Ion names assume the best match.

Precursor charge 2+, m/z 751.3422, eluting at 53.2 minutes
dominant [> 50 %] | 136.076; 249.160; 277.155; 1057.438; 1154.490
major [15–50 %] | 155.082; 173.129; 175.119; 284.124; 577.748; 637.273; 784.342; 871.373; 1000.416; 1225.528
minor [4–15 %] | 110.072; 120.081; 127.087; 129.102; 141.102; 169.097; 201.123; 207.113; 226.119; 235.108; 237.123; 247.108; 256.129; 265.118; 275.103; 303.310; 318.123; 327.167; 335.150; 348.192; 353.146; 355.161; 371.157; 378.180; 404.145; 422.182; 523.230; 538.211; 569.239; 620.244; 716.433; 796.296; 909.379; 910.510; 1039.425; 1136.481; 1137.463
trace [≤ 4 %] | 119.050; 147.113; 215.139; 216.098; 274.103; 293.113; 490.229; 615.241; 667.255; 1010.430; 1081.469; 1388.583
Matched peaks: [(175.119, "y1+"), (335.150, "y2+"), (422.182, "y3+"), (523.230, "y4+"), (637.273, "y5+"), (784.342, "y6+"), (871.373, "y7+"), (1000.416, "y8+"), (1057.438, "y9+"), (1154.490, "y10+"), (577.748, "y10++"), (1225.528, "y11+"), (1388.583, "y12+"), (277.155, "b2+"), (348.192, "b3+"), (318.123, "y2-NH3+"), (620.244, "y5-NH3+"), (1039.425, "y9-H2O+"), (1136.481, "y10-H2O+"), (1137.463, "y10-NH3+"), (569.239, "y10-NH3++"), (249.160, "a2+"), (127.087, "internal-PG-CO"), (141.102, "internal-AP-CO"), (155.082, "internal-PG"), (169.097, "internal-AP"), (207.113, "internal-YA-CO"), (216.098, "internal-NT"), (226.119, "internal-APG"), (235.108, "internal-YA"), (274.103, "internal-GES"), (284.124, "internal-PGE"), (355.161, "internal-APGE"), (371.157, "internal-PGES"), (120.081, "imm(F)"), (136.076, "imm(Y)")]
Proposed peptide: IYAPGESFNTSC[Carbamidomethyl]R
Estimated probability: 99%
Mods: carbamidomethylation on C12; Molecular formula: C64H96N18O22S; Calculated monoisotopic mass: 1500.6667 Da; Share of listed intensity explained: 82%; Bonds covered: 12 of 12; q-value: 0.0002; Protein match: Mucin-2 (Muc5b, E9Q5I3); Taxon: Mus musculus

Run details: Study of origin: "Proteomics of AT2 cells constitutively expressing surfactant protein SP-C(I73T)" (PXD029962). The sample originates from Mus musculus. Sample conditions: strain: C57BL/6J; material: isolated lung alveolar type 2 cells; genotype: Sftpc I73T knock-in (I73T/CreERT). The peptides come from proteins digested with trypsin. The instrument was Q Exactive HF, and the fragmentation method was HCD.